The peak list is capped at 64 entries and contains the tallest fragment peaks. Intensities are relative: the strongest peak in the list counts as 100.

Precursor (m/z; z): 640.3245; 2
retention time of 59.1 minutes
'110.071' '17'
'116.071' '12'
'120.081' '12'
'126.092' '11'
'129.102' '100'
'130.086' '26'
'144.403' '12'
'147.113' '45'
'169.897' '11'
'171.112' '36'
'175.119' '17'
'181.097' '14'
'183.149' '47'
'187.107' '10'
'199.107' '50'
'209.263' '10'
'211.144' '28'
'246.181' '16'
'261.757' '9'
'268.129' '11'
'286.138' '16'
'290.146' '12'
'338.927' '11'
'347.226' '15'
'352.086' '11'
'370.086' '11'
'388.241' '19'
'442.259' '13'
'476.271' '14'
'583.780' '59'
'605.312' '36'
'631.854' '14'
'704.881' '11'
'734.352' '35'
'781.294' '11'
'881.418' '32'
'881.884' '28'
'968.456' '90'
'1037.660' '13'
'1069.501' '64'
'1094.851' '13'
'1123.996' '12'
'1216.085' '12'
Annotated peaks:
mz,ion
120.08,F immonium
129.10,y1-H2O
130.09,y1-NH3
147.11,y1
171.11,int(PT-CO)
181.10,int(PT-H2O)
183.15,a2
199.11,int(PT)
211.14,b2
246.18,y2
268.13,int(PTS-H2O)
286.14,int(PTS)
347.23,y3
476.27,y4
583.78,y10^2+
605.31,y5
734.35,y6
881.42,y7
968.46,y8
1069.50,y9
Interpretation: LPTSFEEETVK
Probability: 99%
Modified residues: none | Mass error: +0.1 ppm | Backbone bonds with an ion: 10 of 10 | Protein match: Asparagine synthetase [glutamine-hydrolyzing] (ASNS, A0A671WEI7) | Protein's organism: Sparus aurata

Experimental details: Sample origin: Sparus aurata. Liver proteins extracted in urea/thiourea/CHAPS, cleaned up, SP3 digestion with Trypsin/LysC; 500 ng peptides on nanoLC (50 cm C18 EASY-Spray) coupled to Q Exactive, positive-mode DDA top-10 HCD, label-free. Sample details: material: liver; trial: net handling; time: 45 days. Digestion enzyme: trypsin. Instrument = Q Exactive.